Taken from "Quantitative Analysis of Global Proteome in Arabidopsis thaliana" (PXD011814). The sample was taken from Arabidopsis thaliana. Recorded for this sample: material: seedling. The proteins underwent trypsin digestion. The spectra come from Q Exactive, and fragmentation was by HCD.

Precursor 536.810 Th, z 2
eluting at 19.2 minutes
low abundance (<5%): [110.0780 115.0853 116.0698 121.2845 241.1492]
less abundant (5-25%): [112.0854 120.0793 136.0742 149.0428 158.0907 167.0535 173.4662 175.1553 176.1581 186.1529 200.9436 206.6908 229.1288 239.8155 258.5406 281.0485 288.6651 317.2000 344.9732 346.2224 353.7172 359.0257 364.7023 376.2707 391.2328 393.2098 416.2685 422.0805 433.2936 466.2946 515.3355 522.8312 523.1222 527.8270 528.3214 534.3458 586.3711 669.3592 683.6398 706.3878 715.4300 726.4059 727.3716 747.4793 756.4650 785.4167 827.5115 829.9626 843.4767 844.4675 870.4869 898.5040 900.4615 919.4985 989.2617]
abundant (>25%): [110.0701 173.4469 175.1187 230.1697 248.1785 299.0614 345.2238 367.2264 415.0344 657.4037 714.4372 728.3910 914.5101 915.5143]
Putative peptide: [TMT6plex]-HVFDGLR
Reliability: highly likely, 85%
Modifications: a TMT 6/10/11-plex tag on the N-terminus | Formula: C46[13C]4H78N13[15N]O12 | Cleavages seen: 5 of 6 | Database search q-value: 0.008 | Precursor neutral mass: 1071.605 Da | Residues the ladder does not order: F3-D4
Marked peaks: 175.1187 (y(1)+ +R) | 345.2238 (y(3)+ +GL) | 706.3878 (y(6)+ +VFD) | 367.2264 (b(1)+ +[TMT6plex]-H) | 466.2946 (b(2)+ +V) | 728.3910 (b(4)+ +FD) | 364.7023 (b(4)++) | 785.4167 (b(5)+ +G) | 393.2098 (b(5)++) | 898.5040 (b(6)+ +L) | 158.0907 (y(1)-NH3+) | 110.0701 (imm(H)) | 112.0854 (imm(R-NH3)) | 120.0793 (imm(F)) | 230.1697 (cleaved tag)
Probable second peptide in the scan: [TMT6plex]-SVVAAGLAR [z=2] - 416.2685 (b(2)+) | 515.3355 (b(3)+) | 586.3711 (b(4)+) | 657.4037 (y(7)+) | 714.4372 (b(6)+) | 827.5115 (b(7)+)